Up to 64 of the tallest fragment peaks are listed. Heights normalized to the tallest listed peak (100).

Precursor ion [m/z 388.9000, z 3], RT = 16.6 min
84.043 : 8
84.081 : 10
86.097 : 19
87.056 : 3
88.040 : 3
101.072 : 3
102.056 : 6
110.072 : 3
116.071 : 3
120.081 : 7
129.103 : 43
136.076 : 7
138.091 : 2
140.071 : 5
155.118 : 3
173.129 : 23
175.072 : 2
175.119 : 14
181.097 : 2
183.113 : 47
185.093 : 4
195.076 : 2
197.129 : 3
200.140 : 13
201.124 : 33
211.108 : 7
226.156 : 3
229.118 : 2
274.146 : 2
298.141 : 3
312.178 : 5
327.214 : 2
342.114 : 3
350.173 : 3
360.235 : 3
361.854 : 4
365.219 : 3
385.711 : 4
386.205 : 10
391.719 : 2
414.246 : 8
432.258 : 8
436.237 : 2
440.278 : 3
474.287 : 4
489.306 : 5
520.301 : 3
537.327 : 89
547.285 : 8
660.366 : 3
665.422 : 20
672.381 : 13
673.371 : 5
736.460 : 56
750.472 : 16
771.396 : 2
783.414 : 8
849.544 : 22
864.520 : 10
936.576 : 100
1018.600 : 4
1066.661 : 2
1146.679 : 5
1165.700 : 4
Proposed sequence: EVSLAKPKHR
Confidence in the match: high, 99%
Modifications: none
Precursor error: +0.6 ppm
Bond coverage: 8 of 9
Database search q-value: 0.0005
Source protein: RAC-alpha serine/threonine-protein kinase (AKT1, P31749)
Protein positions: 135-144
Neutral mass: 1163.678 Da
Order taken from the database: E1-V2
Matched peaks: 175.119 = y1; 312.178 = y2; 440.278 = y3; 537.327 = y4; 665.422 = y5; 736.460 = y6; 849.544 = y7; 936.576 = y8; 229.118 = b2; 520.301 = y4-17; 211.108 = b2-18; 298.141 = b3-18; 102.056 = a1; 201.124 = a2; 200.140 = int. AK; 226.156 = int. KP; 84.081 = Imm-K-17; 86.097 = Imm-L/I; 110.072 = Imm-H

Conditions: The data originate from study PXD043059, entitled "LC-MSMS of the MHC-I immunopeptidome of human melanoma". Derived from Homo sapiens. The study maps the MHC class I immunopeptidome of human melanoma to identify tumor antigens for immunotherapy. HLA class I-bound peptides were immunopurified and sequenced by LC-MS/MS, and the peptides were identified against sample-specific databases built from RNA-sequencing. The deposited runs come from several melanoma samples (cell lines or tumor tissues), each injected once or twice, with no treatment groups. Recorded for this sample: extract: MHC class I immunoprecipitated peptides. These are peptides measured without any protease digest. Source instrument: orbitrap.